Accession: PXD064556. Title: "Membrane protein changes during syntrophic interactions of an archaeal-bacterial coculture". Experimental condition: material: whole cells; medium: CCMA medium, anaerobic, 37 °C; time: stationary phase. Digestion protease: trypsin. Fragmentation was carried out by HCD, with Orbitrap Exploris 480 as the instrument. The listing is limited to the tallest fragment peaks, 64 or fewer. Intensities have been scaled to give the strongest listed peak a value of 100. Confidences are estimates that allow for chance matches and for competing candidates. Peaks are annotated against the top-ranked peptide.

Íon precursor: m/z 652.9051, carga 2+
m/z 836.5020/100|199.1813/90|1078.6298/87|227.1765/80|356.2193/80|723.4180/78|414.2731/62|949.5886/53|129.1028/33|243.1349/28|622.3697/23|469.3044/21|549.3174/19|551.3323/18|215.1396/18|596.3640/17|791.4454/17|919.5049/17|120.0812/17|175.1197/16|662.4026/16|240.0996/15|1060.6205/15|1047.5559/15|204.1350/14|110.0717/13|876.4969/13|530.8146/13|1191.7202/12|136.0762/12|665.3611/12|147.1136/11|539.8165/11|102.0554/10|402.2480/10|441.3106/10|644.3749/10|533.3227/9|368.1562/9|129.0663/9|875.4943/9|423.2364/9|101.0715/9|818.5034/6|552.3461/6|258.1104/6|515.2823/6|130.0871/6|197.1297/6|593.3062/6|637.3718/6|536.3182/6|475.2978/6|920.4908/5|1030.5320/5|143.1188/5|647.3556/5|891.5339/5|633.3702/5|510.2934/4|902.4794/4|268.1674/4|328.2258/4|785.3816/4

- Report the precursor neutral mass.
  1303.796 Da, i.e. (m/z − 1.00728) × 2.

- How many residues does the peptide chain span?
  The peptide has 12 residues.

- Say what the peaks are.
  y1 +K	147.1136
y2 +G	204.1350
y4 +PL	414.2731
y5 +H	551.3323
y6 +A	622.3697
y7 +T	723.4180
y8 +L	836.5020
y9 +I	949.5886
y9++	475.2978
y10 +E	1078.6298
y10++	539.8165
y11 +L	1191.7202
y11++	596.3640
b2 +IL	227.1765
b3 +E	356.2193
b4 +I	469.3044
b8	891.5339
y1-H2O	129.1028
y1-NH3	130.0871
y10-H2O	1060.6205
y10-H2O++	530.8146
a2	199.1813
a3	328.2258
a4	441.3106
LT-H2O internal	197.1297
LT internal	215.1396
LE internal	243.1349
PLG internal	268.1674
LTAH internal	423.2364
imm E	102.0554
imm H	110.0717

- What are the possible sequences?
    ILEILTAHPLGK	almost certain, 99%

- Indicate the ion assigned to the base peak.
  Peak at m/z 836.5020, assigned y8: the last 8 residues (LTAHPLGK), charge 1+.

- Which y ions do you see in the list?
  y1, y2, y4, y5, y6, y7, y8, y9, y10 and y11.

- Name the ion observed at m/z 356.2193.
  The annotation at m/z 356.2193 is b3, which stands for the first 3 residues (ILE), charge 1+.